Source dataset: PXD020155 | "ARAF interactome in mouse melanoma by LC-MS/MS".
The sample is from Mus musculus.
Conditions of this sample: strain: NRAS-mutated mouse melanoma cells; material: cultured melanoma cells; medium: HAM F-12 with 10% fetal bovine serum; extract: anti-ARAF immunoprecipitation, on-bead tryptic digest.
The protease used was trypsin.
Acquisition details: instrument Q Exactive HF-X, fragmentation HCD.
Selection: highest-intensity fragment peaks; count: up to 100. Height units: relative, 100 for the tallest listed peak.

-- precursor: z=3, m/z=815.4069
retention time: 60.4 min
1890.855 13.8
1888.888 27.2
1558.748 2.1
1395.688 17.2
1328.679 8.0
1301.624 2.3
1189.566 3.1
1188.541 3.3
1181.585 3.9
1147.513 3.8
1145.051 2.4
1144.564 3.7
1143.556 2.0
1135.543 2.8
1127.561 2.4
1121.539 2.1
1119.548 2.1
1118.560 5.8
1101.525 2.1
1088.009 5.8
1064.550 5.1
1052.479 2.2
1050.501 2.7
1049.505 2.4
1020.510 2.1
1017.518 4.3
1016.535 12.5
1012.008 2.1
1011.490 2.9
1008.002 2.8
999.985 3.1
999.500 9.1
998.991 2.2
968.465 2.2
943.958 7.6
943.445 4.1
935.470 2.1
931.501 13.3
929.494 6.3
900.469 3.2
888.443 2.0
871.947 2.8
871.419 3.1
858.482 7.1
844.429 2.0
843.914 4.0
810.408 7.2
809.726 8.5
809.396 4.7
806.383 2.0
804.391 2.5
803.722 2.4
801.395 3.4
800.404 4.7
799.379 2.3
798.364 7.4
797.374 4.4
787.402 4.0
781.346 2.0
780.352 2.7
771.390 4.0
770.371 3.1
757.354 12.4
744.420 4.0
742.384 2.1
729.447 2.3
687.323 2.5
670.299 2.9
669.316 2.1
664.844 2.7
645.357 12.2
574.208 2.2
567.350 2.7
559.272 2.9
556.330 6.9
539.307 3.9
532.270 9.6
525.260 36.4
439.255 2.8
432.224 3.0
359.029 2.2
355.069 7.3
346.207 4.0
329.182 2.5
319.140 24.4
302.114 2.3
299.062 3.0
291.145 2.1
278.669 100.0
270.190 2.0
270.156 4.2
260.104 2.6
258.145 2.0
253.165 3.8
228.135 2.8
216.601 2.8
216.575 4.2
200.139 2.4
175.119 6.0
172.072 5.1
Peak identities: 175.119 = y1 | 253.165 = b2-NH3 | 258.145 = int. GIS | 270.156 = y4-NH3²⁺ | 270.190 = b2 | 278.669 = y4²⁺ | 525.260 = y9²⁺ | 539.307 = y4-NH3 | 556.330 = y4 | 729.447 = b7 | 757.354 = y13²⁺ | 770.371 = b15²⁺ | 800.404 = y6-H2O | 801.395 = y6-NH3 | 809.396 = precursor-H2O³⁺ | 809.726 = precursor-NH3³⁺ | 888.443 = y7-NH3 | 931.501 = b9 | 943.445 = y17²⁺ | 1049.505 = y9 | 1050.501 = y9+i | 1052.479 = y19²⁺ | 1088.009 = y20²⁺ | 1135.543 = b21²⁺ | 1147.513 = y10-NH3 | 1181.585 = b11 | 1395.688 = b13 | 1888.888 = b18
Putative peptide: LRAAFGISDSYVDGSSFDPQRR
Confidence: 90%
Molecular formula: C106H162N32O35
Precursor mass error: +4.4 ppm
Share of listed intensity explained: 49%
Bonds covered: 10 of 21
From protein: Serine/arginine repetitive matrix protein 2 (Srrm2, Q8BTI8)
Species: Mus musculus
Precursor neutral mass: 2443.199 Da
Looks chimeric with: NGFIQSLKDDPSQSANVLGEAQK/3 at m/z 816.08, with 172.072 = b2 | 319.140 = b3 | 346.207 = y3 | 432.224 = b4 | 532.270 = y5 | 645.357 = y6 | 744.420 = y7 | 1016.535 = y10 | 1328.679 = y13